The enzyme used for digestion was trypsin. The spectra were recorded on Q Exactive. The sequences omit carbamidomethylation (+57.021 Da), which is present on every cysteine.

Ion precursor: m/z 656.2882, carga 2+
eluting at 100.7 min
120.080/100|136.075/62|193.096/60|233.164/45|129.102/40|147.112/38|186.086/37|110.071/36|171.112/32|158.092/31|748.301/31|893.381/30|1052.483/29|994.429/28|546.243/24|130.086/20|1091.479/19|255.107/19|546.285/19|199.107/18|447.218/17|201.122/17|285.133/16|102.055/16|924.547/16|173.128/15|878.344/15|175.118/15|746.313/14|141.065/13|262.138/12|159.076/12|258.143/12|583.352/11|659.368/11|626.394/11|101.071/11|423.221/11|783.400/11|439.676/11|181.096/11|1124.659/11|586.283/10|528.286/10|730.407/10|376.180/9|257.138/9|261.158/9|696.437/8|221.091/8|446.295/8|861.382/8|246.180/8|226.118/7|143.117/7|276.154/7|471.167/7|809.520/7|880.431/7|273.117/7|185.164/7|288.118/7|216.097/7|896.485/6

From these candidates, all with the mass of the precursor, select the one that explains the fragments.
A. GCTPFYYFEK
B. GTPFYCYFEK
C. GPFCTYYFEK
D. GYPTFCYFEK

(D)
Number of matched b and y ions: 4 for A, 6 for B, 4 for C and 10 for D.

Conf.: 0.99
Fragment matches:
102.055: imm E
120.080: imm F
129.102: y1-H2O
130.086: y1-NH3
136.075: imm Y
147.112: y1
193.096: a2
221.091: b2
258.143: y2-H2O
276.154: y2
423.221: y3
471.167: internal FCY
546.243: y8++
586.283: y4
746.313: y5
893.381: y6
994.429: y7
1091.479: y8
Apparently also in the isolation window: NASIDILHSIVK [z=2] - b2 186.086, y2 246.180, b3 273.117, y4 446.295, y5 583.352, y6 696.437, y7 809.520, y8 924.547, y10 1124.659